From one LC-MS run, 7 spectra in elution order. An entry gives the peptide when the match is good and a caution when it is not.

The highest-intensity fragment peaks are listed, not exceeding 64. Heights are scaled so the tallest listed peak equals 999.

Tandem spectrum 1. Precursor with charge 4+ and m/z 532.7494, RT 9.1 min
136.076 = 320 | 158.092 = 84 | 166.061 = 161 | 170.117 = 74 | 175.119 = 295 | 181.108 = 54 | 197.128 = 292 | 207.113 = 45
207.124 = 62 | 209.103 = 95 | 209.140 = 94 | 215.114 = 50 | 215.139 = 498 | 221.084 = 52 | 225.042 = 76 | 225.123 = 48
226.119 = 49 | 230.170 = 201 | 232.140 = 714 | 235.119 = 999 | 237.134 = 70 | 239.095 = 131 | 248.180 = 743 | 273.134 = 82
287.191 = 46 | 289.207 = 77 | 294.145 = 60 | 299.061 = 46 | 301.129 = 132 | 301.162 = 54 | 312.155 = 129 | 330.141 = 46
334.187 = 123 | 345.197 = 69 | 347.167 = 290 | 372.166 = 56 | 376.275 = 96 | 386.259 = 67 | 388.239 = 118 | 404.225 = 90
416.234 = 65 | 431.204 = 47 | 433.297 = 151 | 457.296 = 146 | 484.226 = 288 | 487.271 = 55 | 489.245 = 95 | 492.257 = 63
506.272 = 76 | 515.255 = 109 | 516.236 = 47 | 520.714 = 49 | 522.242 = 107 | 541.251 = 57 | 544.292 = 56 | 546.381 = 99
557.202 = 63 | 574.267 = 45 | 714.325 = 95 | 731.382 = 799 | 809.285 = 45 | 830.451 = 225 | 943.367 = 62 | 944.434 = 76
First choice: [+229.1629]-EISAYHASPPSC[+57.0215]DHN[+0.9840]GR
Estimated confidence: 85%
Alternative assignments: none in contention
Interpreted peaks: 232.140 [y2], 136.076 [immonium Y], 175.119 [y1], 347.167 [y3], 484.226 [y4], 230.170 [tag ion], 158.092 [y1-NH3], 492.257 [b7-H2O++], 557.202 [internal PPSC[+57.0215]D], 943.367 [y8], 372.166 [internal AYH], 215.114 [y2-NH3], 520.714 [y9++], 330.141 [y3-NH3]

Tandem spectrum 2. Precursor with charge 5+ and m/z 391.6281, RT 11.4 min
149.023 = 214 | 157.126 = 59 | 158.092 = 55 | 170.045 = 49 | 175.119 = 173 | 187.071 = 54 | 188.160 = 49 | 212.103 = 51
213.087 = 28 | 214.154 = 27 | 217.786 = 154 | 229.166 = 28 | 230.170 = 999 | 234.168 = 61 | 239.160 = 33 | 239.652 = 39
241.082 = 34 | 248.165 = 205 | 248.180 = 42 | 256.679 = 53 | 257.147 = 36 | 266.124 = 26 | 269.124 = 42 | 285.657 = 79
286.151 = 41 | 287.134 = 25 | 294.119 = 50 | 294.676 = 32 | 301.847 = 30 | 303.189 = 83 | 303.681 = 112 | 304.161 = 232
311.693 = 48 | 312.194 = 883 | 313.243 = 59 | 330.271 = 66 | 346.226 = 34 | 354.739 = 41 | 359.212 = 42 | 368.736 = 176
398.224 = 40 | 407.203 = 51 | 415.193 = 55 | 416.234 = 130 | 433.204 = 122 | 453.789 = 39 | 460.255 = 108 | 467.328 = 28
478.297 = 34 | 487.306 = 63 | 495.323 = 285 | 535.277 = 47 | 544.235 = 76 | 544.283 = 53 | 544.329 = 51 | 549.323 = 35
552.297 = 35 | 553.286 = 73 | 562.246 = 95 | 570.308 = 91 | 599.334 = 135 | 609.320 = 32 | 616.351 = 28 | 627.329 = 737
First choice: [+229.1629]-KHQLLGEK[+229.1629]EEER
Estimated confidence: 90%
Alternative assignments: K[+229.1629]HQLLGEK[+229.1629]EEER (5%)
Interpreted peaks for the first candidate: 230.170 [tag ion], 312.194 [b3++], 495.323 [b2], 304.161 [y2], 248.165 [b2++], 368.736 [b4++], 175.119 [y1], 433.204 [y3], 303.681 [b3-NH3++], 460.255 [y5++], 562.246 [y4], 303.189 [b3-H2O++], 544.235 [y4-H2O], 553.286 [y7++], 330.271 [a1], 487.306 [internal EK[+229.1629]], 415.193 [y3-H2O], 158.092 [y1-NH3], 187.071 [internal GE], 544.283 [y7-H2O++], 544.329 [internal GEK[+229.1629]], 286.151 [y2-H2O], 239.652 [b2-NH3++], 453.789 [b6++], 478.297 [b2-NH3], 239.160 [b2-H2O++], 467.328 [a2], 616.351 [internal EK[+229.1629]E], 266.124 [internal HQ], 287.134 [y2-NH3]

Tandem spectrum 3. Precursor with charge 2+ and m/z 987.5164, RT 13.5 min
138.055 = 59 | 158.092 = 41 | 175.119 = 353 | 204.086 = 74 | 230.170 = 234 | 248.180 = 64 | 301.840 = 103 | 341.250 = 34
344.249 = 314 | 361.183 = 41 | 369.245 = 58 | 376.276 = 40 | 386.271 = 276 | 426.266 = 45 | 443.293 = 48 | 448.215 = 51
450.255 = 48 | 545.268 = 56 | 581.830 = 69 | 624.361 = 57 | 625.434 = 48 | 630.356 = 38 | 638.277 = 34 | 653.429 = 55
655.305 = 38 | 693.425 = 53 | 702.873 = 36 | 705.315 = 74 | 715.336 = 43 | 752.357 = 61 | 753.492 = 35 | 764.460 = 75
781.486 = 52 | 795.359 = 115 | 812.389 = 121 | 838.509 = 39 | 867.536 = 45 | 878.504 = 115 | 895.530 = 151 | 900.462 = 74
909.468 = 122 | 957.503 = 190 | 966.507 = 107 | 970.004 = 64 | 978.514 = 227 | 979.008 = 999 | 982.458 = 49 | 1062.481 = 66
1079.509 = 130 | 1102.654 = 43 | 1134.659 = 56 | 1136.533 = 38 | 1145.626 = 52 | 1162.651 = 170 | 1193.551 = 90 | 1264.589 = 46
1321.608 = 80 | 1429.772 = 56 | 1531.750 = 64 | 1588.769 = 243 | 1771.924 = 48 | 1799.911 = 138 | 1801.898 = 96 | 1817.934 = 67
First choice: [+229.1629]-RGPLGAGGPP[+15.9949]GPP[+15.9949]GPSGER
Estimated confidence: 40%
Alternative assignments: none in contention
Interpreted peaks: 979.008 [precursor-NH3++], 175.119 [y1], 386.271 [b1], 1588.769 [y18], 230.170 [tag ion], 978.514 [precursor-H2O++], 1162.651 [b11], 895.530 [b8], 1799.911 [b18], 1079.509 [y11], 812.389 [y8], 795.359 [y8-NH3], 878.504 [b8-NH3], 1193.551 [y13], 1321.608 [y15], 764.460 [b6-NH3], 900.462 [b18++], 581.830 [b11++], 1062.481 [y11-NH3], 1531.750 [y17], 545.268 [y5], 1134.659 [a11], 1429.772 [b14], 653.429 [b4], 693.425 [b5-NH3], 781.486 [b6], 1145.626 [b11-NH3], 448.215 [y4], 982.458 [y10], 443.293 [b2], 1771.924 [a18], 625.434 [a4], 1264.589 [y14], 867.536 [a8], 426.266 [b2-NH3], 715.336 [y7], 158.092 [y1-NH3], 361.183 [y3], 838.509 [b7], 1136.533 [y12], 630.356 [b12++], 753.492 [a6]

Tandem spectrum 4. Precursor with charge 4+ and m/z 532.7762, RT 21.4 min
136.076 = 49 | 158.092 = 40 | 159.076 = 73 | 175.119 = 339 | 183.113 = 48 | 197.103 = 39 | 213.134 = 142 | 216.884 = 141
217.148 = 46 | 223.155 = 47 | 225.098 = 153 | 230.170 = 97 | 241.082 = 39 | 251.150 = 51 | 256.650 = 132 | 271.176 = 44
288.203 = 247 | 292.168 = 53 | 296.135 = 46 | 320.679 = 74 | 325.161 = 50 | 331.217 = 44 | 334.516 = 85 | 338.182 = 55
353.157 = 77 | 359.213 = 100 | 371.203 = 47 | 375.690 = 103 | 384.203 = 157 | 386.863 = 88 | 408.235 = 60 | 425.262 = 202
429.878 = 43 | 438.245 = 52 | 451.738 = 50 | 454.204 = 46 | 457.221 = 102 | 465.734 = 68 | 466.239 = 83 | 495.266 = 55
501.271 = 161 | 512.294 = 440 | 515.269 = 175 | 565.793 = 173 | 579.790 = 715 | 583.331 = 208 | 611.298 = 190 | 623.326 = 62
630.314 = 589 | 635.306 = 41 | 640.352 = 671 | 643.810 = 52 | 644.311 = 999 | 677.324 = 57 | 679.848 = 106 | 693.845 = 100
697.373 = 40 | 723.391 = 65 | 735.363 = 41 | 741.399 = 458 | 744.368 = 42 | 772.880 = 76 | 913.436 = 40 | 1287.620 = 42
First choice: [+229.1629]-EHDRYVEEVTGASHIR picked at isotope +1
Estimated confidence: 99%
Alternative assignments: none in contention
Interpreted peaks: 644.311 [b8++], 579.790 [b7++], 640.352 [y6], 741.399 [y7], 512.294 [y4], 175.119 [y1], 288.203 [y2], 583.331 [y5], 425.262 [y3], 611.298 [b3], 515.269 [b6++], 384.203 [b4++], 225.098 [internal SH], 213.134 [y3++], 256.650 [y4++], 375.690 [b4-NH3++], 457.221 [b5-NH3++], 693.845 [b9++], 359.213 [b1], 230.170 [tag ion], 386.863 [b7+++], 466.239 [b5++ iso1], 353.157 [internal GASH], 772.880 [b11++], 320.679 [y6++], 159.076 [internal TG], 465.734 [b5++], 723.391 [y7-H2O], 623.326 [y6-NH3], 408.235 [y3-NH3], 338.182 [internal SHI], 495.266 [y4-NH3], 292.168 [y5++], 251.150 [internal HI], 136.076 [immonium Y], 223.155 [internal HI-CO], 371.203 [y7++], 296.135 [internal ASH], 331.217 [a1], 271.176 [y2-NH3], 429.878 [b8+++], 1287.620 [b8], 744.368 [b10++], 735.363 [b10-H2O++], 635.306 [b8-H2O++], 913.436 [b5-NH3], 158.092 [y1-NH3], 197.103 [internal SH-CO]

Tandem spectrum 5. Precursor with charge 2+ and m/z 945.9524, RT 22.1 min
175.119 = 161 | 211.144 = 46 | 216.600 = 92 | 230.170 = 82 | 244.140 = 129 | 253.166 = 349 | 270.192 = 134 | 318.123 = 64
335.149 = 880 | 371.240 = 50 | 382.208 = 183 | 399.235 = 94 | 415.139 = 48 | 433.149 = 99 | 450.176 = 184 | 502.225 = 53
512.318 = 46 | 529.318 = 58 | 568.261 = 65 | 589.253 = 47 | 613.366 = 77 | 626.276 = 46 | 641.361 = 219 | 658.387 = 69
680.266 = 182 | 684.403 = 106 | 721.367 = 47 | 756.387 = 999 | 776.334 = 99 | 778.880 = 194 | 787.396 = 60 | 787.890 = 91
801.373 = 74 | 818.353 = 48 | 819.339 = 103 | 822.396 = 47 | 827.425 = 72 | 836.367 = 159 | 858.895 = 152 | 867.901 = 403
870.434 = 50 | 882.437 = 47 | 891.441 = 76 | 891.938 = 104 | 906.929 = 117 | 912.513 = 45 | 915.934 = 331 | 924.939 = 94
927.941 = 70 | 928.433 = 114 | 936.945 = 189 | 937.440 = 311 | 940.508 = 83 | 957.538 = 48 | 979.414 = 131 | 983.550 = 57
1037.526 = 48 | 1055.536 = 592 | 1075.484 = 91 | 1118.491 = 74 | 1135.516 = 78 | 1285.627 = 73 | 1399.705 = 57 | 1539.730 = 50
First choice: IRELEDALDTERDC[+57.0215]R
Estimated confidence: 99%
Alternative assignments: none in contention
Interpreted peaks: 756.387 [b6], 335.149 [y2], 1055.536 [b9], 253.166 [b2-NH3], 937.440 [precursor-NH3++], 641.361 [b5], 778.880 [b13++], 936.945 [precursor-H2O++], 450.176 [y3], 382.208 [b3-NH3], 175.119 [y1], 836.367 [y6], 858.895 [b14++], 270.192 [b2], 819.339 [y6-NH3], 433.149 [y3-NH3], 399.235 [b3], 940.508 [b8], 1135.516 [y9], 613.366 [a5], 1118.491 [y9-NH3], 1285.627 [b11], 827.425 [b7], 568.261 [y9++], 318.123 [y2-NH3], 502.225 [internal DTER], 1539.730 [b13-NH3], 371.240 [a3], 818.353 [y6-H2O], 1037.526 [b9-H2O], 721.367 [b12++], 589.253 [y4-NH3], 512.318 [b4], 912.513 [a8]

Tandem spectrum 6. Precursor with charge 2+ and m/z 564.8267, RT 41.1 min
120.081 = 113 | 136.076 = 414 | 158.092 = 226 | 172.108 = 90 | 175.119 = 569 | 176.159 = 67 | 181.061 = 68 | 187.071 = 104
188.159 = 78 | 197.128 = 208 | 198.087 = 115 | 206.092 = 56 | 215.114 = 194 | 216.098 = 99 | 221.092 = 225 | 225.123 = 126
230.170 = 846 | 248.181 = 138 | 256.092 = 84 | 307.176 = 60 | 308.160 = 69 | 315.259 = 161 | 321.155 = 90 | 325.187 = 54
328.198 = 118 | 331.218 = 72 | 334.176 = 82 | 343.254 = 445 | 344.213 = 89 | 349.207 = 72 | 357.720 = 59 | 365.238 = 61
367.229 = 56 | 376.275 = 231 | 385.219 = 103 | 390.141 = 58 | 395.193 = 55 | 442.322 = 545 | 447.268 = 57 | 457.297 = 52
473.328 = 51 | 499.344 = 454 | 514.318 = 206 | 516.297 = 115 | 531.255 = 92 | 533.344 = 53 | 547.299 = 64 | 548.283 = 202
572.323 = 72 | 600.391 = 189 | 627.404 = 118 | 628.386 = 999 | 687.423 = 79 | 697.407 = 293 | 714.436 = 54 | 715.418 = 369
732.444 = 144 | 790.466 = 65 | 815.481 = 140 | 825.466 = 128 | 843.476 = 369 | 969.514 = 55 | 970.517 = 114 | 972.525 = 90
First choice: [+229.1629]-NLGIYYR picked at isotope +1
Estimated confidence: 98%
Alternative assignments: none in contention
Interpreted peaks: 230.170 [tag ion], 175.119 [y1], 136.076 [immonium Y], 158.092 [y1-NH3], 514.318 [b3], 627.404 [b4], 321.155 [y2-NH3], 344.213 [b1], 790.466 [b5], 457.297 [b2]

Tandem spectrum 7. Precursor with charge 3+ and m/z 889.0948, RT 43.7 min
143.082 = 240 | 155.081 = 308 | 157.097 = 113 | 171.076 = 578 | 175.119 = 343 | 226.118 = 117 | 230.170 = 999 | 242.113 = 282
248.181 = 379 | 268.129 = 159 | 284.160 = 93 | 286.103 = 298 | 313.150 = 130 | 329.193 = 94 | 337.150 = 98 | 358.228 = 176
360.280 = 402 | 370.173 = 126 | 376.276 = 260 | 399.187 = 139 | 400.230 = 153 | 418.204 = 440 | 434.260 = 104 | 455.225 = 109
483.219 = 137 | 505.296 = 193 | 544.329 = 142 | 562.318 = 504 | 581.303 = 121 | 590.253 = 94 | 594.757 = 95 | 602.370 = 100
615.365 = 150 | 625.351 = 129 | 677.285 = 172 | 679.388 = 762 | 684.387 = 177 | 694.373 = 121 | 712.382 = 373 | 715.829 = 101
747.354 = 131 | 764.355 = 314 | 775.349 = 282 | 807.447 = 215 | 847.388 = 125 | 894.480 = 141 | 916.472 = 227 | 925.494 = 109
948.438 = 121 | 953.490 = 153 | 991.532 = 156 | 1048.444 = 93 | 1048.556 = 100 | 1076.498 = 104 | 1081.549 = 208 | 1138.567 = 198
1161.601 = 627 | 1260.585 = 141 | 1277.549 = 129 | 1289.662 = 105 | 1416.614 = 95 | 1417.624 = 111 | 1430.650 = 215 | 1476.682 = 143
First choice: [+229.1629]-AGPP[+15.9949]GSP[+15.9949]GAQGPP[+15.9949]GPSGATGLSGDGGER
Estimated confidence: 70%
Alternative assignments: none in contention
Interpreted peaks: 230.170 [tag ion], 418.204 [y4], 712.382 [b6], 175.119 [y1], 764.355 [y17++], 242.113 [internal P[+15.9949]GA], 1430.650 [y16], 1081.549 [b10], 1138.567 [b11], 684.387 [a6], 358.228 [b2], 677.285 [y7], 268.129 [internal GPP[+15.9949]], 953.490 [b9], 1260.585 [y14], 483.219 [internal P[+15.9949]GPSGA], 313.150 [internal PSGA], 625.351 [b5], 370.173 [internal P[+15.9949]GAQ], 847.388 [y9], 948.438 [y10], 694.373 [b6-H2O], 925.494 [a9], 1076.498 [y12], 715.829 [y16++], 590.253 [y6]

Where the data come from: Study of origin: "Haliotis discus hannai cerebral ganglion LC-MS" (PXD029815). Source species: Haliotis discus hannai. The sample: run type: fraction series; material: cerebral ganglion; time of day: 00:00 (group D) and 12:00 (group L) mixed in TMT set. The peptides result from digestion with trypsin. MS2 spectra: HCD, acquired on LTQ FT.